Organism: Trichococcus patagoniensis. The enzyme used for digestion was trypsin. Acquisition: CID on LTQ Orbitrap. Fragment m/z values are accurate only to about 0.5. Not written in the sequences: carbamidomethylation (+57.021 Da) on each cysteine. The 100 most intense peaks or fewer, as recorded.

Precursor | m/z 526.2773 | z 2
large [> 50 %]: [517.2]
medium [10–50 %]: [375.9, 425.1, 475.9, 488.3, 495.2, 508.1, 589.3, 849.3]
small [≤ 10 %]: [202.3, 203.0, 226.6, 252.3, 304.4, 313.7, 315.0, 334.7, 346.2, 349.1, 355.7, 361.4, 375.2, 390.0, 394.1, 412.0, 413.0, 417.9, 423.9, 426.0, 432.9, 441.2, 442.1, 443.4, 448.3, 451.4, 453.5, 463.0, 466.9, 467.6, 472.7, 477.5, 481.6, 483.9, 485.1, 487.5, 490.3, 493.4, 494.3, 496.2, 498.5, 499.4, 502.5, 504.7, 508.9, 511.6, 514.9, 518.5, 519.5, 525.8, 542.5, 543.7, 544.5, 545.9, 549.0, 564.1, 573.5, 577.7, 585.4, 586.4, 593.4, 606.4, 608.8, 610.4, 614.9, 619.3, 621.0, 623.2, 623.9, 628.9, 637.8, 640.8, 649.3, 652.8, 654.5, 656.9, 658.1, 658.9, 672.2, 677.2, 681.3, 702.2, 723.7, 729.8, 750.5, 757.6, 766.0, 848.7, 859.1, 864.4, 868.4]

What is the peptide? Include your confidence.
TTM(+15.99)LTLAER - 0.99

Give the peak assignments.
375.2 = y3 | 488.3 = y4 | 589.3 = y5 | 849.3 = y7 | 425.1 = y7(2+) | 475.9 = y8(2+) | 203.0 = b2 | 564.1 = b5 | 677.2 = b6 | 517.2 = p-H2O(2+)

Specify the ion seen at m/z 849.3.
The signal at m/z 849.3 corresponds to y7, namely the last 7 residues (MLTLAER), charge 1+.

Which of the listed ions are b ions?
b2, b5 and b6.

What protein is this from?
Peptidase T (pepT, A0A2T5ILM0), residues 296 to 304.